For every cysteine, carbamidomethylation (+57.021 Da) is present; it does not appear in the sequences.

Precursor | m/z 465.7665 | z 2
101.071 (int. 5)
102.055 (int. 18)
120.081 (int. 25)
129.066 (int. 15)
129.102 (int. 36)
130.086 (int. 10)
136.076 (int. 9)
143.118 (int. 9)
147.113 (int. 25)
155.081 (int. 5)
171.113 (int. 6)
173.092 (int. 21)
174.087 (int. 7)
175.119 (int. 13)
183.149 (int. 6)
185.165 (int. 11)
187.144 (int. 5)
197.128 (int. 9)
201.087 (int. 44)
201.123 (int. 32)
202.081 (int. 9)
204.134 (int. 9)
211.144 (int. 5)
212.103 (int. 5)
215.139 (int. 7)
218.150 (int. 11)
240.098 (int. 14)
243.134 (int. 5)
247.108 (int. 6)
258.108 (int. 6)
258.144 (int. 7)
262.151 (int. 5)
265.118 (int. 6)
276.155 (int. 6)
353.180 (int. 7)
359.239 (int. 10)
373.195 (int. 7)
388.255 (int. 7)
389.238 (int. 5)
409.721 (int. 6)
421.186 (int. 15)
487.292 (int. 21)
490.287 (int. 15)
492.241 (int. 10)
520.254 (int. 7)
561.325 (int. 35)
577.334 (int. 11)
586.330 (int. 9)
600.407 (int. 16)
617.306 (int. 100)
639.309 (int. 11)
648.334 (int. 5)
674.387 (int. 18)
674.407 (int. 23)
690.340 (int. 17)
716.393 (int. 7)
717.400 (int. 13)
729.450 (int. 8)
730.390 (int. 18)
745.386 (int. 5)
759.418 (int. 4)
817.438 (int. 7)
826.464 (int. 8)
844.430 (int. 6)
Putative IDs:
1. NSEIVAVAK | 0.90
Modifications: none
Theoretical neutral mass: 929.5182 Da
Precursor mass error: +0.3 ppm
Share of listed intensity explained: 21%
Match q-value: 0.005
Precursor neutral mass: 929.518 Da
Residues whose order the peaks leave open: N1-S2, I4-V5, A6-V7
Interpreted peaks: 147.11: y1, 218.15: y2, 388.26: y4, 600.41: y6, 729.45: y7, 202.08: b2, 129.10: y1-H2O, 130.09: y1-NH3, 201.12: y2-NH3, 174.09: a2, 102.06: imm. E

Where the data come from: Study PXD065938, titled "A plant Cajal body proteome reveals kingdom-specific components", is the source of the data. Material from Nicotiana benthamiana was analysed. The study isolates plant Cajal bodies from Nicotiana benthamiana leaves by fluorescence-activated nuclei and particle sorting of coilin-GFP-labelled particles and profiles them by label-free proteomics against nuclear input and negative-control samples. TurboID proximity labelling with Cajal body proteins as baits, against free TurboID, complements the isolated proteome. The deposited runs are search-engine peak list partitions, each pooling spectra from all samples of one experiment. Sample conditions: material: leaf nuclear fractions and isolated Cajal bodies; extract: fluorescence-activated sorted nuclei and particles, crosslink reversed; method: label-free, Orbitrap Exploris 480, top20 HCD; pooled peak list. Enzyme used for proteolysis: trypsin. Processing: isotope clusters collapsed and converted to charge 1; other peaks left as measured.